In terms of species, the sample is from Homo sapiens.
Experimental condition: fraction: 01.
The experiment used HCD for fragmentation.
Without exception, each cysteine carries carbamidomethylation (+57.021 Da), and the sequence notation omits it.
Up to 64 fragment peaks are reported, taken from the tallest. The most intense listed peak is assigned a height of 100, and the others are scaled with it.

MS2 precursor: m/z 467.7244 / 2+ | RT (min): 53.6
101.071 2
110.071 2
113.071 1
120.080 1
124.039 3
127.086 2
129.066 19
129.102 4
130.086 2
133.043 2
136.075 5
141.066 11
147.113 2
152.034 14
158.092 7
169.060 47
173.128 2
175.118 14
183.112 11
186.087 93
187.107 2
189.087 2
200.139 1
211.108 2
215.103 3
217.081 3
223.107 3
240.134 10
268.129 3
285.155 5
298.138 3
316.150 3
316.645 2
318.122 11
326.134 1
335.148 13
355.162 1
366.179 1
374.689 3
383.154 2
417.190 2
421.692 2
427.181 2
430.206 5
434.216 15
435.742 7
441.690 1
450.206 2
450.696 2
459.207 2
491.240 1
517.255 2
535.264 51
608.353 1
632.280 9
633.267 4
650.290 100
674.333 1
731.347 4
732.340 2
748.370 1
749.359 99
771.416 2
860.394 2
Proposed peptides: {"GQVDTVCR": "99%"}
Modified residues: only the fixed ones
Theoretical neutral mass: 933.4338 Da
Share of listed intensity explained: 80%
Bonds covered: 6 of 7
Residues whose order the peaks leave open: G1-Q2
Ion assignments: 101.071 (imm Q); 133.043 (imm C(cam)); 158.092 (a2); 169.060 (b2-17); 175.118 (y1); 186.087 (b2); 187.107 (int(VD-28)); 189.087 (int(DT-28)); 215.103 (int(VD)); 217.081 (int(DT)); 268.129 (b3-17); 285.155 (b3); 298.138 (int(VDT-18)); 316.150 (int(VDT)); 316.645 (y5-18^2); 318.122 (y2-17); 335.148 (y2); 366.179 (y6-18^2); 383.154 (b4-17); 417.190 (y3-17); 430.206 (y7-18^2); 434.216 (y3); 459.207 (precursor-17^2); 517.255 (y4-18); 535.264 (y4); 632.280 (y5-18); 633.267 (y5-17); 650.290 (y5); 731.347 (y6-18); 749.359 (y6); 860.394 (y7-17)